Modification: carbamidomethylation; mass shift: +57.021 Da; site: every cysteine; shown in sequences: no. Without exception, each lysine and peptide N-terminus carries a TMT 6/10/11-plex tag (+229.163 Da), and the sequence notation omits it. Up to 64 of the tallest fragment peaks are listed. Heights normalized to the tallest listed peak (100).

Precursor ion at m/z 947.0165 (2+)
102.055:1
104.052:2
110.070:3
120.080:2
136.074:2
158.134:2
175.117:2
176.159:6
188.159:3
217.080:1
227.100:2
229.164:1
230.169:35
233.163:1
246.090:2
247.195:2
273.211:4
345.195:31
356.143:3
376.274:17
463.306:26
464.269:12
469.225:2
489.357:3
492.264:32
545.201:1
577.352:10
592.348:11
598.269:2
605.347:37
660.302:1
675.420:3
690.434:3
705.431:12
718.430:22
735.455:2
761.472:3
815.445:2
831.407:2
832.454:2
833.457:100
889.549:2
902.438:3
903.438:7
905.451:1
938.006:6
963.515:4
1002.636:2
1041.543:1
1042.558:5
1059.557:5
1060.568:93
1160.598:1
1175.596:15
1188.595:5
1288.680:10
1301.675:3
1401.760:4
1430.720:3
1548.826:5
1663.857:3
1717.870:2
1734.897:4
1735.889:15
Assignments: 376.27 [y_1]; 463.31 [y_2]; 592.35 [y_3]; 705.43 [y_4]; 963.52 [y_6]; 1060.57 [y_7]; 1175.60 [y_8]; 1288.68 [y_9]; 1401.76 [y_10]; 1548.83 [y_11]; 345.20 [b_1]; 492.26 [b_2]; 605.35 [b_3]; 718.43 [b_4]; 833.46 [b_5]; 1059.56 [b_7]; 1188.60 [b_8]; 1301.68 [b_9]; 1430.72 [b_10]; 1042.56 [y_7-H2O]; 815.45 [b_5-H2O]; 1041.54 [b_7-H2O]; 464.27 [a_2]; 577.35 [a_3]; 690.43 [a_4]; 1160.60 [a_8]; 938.01 [parent-H2O++]; 217.08 [int(ES)]; 227.10 [int(PE)]; 356.14 [int(PEE)]; 469.23 [int(PEEL)]; 598.27 [int(PEELE)]; 102.06 [imm(E)]; 120.08 [imm(F)]; 230.17 [cleaved tag]
Suggested sequence: DFLLDPEELESK, almost certain, 99%
Modifications: only the fixed ones
Explained intensity: 86%
Cleavages seen: 11 of 11
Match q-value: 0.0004
Organism: Nematostella vectensis
Observed mass: 1892.018 Da

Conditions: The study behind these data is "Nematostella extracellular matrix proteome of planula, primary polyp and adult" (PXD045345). The material is from Nematostella vectensis. Experimental condition: material: decellularized mesoglea (extracellular matrix). Proteins were subjected to digestion with trypsin. Which instrument? Q Exactive.